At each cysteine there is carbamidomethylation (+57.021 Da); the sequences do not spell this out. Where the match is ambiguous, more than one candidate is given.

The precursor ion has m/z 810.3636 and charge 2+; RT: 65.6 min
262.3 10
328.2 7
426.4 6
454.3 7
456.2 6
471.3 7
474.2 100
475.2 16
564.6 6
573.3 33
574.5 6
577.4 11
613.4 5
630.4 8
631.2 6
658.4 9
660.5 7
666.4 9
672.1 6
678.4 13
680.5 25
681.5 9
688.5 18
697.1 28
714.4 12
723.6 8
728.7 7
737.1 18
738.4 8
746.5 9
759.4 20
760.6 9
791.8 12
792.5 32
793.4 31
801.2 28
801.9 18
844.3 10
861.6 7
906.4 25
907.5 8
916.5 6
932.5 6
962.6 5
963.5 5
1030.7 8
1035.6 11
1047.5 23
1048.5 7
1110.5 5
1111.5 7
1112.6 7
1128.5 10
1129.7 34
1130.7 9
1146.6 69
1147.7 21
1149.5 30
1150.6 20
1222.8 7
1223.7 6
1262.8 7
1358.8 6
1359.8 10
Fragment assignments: 262.3 y2+ +DK, 474.2 y4+ +PD, 573.3 y5+ +V, 688.5 y6+ +D, 759.4 y7+ +A, 906.4 y8+ +F, 1035.6 y9+ +E, 1149.5 y10+ +N, 746.5 y13++ +DNI, 471.3 b5+, 714.4 b7+ +NE, 861.6 b8+ +F, 932.5 b9+ +A, 1047.5 b10+ +D, 1146.6 b11+ +V, 456.2 y4-H2O+, 454.3 b5-NH3+, 844.3 b8-NH3+, 1128.5 b11-H2O+, 801.2 precursor-H2O++, 475.2 y4+ isotope, 574.5 y5+ isotope, 760.6 y7+ isotope, 907.5 y8+ isotope, 1048.5 b10+ isotope, 1147.7 b11+ isotope, 1150.6 y10+ isotope
Proposed sequence: AGDNINEFADVPDDK (0.99)
Modified residues: none; Intensity explained: 56%; Bonds covered: 9 of 14; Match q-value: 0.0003; Neutral mass: 1618.713 Da

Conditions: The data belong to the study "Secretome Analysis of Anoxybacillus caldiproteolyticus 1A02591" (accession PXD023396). Derived from Thermaerobacillus caldiproteolyticus. Sample details: strain: 1A02591; material: culture supernatant (secretome); medium: casein medium (0.3% casein, 0.2% yeast extract, artificial seawater, pH 7.5); time: 12 h growth at 55°C; extract: TCA/acetone precipitated proteins, trypsin digest; genome: JAEILW000000000. Peptides were generated by digestion with trypsin. Instrument: LTQ Orbitrap Elite, CID. Expect fragment mass errors of up to 0.5 m/z.